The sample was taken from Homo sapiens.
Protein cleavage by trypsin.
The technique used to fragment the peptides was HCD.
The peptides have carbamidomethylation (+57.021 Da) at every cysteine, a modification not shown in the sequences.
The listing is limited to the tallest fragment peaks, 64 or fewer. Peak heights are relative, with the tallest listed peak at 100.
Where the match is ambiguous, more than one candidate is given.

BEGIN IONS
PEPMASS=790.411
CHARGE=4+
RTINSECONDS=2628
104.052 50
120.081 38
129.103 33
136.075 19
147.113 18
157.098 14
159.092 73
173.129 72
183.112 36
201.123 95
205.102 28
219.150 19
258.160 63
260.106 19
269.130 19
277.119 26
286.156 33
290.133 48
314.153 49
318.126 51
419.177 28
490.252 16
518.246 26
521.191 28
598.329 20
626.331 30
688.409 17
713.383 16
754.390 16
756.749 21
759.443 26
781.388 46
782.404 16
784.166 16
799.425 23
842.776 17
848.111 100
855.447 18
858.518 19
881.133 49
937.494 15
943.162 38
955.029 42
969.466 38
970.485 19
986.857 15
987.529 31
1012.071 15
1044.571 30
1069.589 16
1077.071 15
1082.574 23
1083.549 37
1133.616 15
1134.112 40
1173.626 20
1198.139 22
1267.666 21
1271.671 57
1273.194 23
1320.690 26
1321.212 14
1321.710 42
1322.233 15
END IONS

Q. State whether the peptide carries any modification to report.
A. No modifications to list.

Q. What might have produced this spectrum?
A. {"VTMWVFEEDIGGKKLTEIINTQHENVK": 0.99}

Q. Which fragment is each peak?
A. 147.113 y1 +K | 626.331 y5 | 754.390 y6 +Q | 855.447 y7 +T | 969.466 y8 +N | 1082.574 y9 +I | 598.329 y10^2 +I | 713.383 y12^2 +TE | 955.029 y17^2 | 1133.616 y20^2 +EDI | 1198.139 y21^2 +E | 1271.671 y22^2 +F | 848.111 y22^3 | 1321.212 y23^2 +V | 881.133 y23^3 | 943.162 y24^3 +W | 986.857 y25^3 +M | 201.123 b2 +VT | 518.246 b4 +MW | 129.103 y1-H2O | 183.112 b2-H2O | 314.153 b3-H2O | 173.129 a2 | 490.252 a4 | 258.160 int WV-CO | 277.119 int FE | 286.156 int WV | 419.177 int TMW | 521.191 int FEED | 104.052 immonium M | 120.081 immonium F | 159.092 immonium W | 1134.112 y20^2 isotope | 1321.710 y23^2 isotope

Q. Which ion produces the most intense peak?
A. Peak m/z 848.111 -> y22^3: the last 22 residues (FEEDIGGKKLTEIINTQHENVK), charge 3+.

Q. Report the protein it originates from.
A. Glycerol-3-phosphate dehydrogenase [NAD(+)], cytoplasmic (GPD1, P21695), residues 36 to 62.

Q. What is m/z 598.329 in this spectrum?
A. Ion y10^2 is the peak at m/z 598.329: the last 10 residues (IINTQHENVK), charge 2+.

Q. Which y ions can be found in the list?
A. y1, y5, y6, y7, y8, y9, y10, y12, y17, y20, y21, y22, y23, y24 and y25.